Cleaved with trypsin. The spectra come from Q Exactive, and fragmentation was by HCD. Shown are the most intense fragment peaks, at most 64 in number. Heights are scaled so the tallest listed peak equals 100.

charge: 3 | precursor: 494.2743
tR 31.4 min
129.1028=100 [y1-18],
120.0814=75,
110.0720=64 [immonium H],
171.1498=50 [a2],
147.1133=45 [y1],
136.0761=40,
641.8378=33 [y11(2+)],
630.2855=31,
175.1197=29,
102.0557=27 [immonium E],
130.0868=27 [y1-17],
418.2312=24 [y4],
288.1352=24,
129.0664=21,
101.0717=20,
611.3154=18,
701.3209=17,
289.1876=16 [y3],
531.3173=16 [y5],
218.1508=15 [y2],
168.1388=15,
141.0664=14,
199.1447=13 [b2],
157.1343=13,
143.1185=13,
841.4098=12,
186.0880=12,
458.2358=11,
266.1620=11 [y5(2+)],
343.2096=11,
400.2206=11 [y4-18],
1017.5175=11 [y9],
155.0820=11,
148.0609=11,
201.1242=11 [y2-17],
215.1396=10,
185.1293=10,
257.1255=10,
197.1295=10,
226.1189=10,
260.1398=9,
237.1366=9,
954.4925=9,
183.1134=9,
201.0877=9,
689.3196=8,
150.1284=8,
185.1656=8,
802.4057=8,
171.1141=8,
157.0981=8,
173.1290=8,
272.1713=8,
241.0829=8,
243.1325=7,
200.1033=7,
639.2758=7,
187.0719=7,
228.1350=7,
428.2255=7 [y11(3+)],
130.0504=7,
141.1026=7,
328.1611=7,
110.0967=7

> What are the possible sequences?
* VVHKEEDLIEAAK, 99%